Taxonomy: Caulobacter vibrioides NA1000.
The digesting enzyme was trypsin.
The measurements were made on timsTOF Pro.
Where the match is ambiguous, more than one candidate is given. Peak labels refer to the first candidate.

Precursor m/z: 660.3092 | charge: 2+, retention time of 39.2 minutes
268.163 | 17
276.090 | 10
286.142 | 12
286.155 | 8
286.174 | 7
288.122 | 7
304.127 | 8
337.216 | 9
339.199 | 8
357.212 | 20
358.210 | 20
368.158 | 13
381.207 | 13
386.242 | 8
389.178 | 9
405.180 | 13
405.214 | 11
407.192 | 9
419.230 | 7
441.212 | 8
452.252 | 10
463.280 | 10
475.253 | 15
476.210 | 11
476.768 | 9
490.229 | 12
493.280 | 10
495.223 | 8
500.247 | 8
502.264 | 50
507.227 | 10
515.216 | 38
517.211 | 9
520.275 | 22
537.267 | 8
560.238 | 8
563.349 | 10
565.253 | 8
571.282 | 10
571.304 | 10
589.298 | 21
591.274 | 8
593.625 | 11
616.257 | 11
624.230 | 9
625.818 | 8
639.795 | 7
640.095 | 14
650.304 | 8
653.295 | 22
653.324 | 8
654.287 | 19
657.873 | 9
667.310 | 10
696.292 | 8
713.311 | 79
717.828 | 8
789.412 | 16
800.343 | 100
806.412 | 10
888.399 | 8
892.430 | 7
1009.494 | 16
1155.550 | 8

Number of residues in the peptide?
The peptide is 12 residues long.

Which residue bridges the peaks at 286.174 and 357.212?
Gap 71.038: alanine (A), residue mass 71.037.

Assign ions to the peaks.
y7 at 800.343 | y6 at 713.311 | b5-H2O at 502.264 | y4 at 515.216 | b5 at 520.275 | b6-H2O at 589.298 | b4 at 357.212 | b3-H2O at 268.163 | b10 at 1009.494 | FGY internal at 368.158 | y5 at 616.257 | b4-H2O at 339.199 | b3 at 286.174

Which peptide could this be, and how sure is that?
ATIAYSPTFGYE (0.99)

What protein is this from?
Putative acyl-CoA synthetase CCNA_01223 (CCNA_01223, A0A0H3C605), residues 270 to 281.

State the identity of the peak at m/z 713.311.
The peak at m/z 713.311 belongs to y6, i.e. the last 6 residues (PTFGYE), charge 1+.

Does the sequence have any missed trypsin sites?
Missed cleavages: none.